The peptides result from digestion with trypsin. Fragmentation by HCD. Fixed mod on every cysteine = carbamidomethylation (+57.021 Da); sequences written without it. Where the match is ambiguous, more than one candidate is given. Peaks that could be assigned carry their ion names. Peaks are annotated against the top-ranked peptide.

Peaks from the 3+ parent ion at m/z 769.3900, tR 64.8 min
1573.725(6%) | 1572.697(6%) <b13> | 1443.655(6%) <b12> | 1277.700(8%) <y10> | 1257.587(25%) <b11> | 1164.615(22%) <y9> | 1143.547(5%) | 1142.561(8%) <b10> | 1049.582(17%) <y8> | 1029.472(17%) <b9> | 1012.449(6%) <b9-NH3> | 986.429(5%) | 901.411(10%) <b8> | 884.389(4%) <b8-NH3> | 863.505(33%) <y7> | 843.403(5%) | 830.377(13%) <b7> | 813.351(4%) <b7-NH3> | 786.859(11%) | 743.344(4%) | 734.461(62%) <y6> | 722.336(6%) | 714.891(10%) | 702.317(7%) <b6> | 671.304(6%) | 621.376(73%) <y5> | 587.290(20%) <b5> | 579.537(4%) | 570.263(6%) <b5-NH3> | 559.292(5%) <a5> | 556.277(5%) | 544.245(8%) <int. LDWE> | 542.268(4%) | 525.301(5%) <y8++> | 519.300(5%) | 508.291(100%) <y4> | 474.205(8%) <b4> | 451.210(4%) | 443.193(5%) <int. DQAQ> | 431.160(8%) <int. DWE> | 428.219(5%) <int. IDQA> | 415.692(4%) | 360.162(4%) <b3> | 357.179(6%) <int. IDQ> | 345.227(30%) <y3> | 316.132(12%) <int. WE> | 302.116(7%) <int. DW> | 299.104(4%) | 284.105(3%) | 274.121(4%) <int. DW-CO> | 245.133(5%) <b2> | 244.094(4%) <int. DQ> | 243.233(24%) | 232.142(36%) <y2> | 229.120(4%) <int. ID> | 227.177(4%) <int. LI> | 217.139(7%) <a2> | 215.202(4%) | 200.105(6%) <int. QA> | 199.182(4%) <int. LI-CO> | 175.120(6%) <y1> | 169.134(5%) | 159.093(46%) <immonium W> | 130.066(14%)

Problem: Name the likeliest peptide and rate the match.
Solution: LMDNIDQAQLDWELIYIGR
Certainty: 99%
Competing matches: -

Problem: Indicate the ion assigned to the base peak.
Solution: It is y4 at m/z 508.291: the last 4 residues (YIGR), charge 1+.

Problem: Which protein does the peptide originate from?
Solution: Procollagen galactosyltransferase 2 (COLGALT2, Q8IYK4), residues 452 to 470.

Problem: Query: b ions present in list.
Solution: b2, b3, b4, b5, b6, b7, b8, b9, b10, b11, b12 and b13.